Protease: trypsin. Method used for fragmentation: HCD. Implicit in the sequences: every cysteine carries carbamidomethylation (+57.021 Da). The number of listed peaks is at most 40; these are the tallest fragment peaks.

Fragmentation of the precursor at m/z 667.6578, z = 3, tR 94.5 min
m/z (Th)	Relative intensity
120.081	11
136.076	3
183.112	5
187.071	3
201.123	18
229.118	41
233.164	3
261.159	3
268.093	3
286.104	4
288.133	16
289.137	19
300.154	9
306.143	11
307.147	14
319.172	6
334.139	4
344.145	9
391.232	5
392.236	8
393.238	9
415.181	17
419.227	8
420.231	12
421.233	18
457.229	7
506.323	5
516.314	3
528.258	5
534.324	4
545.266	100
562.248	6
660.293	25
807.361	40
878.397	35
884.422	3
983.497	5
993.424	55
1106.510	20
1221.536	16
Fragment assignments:
286.104 b3-H2O
884.422 y7
983.497 y8
Call: (ac)-SSSVASTENIVENM(ox)LHPK, probability 0.60
Observed mass: 1999.952 Da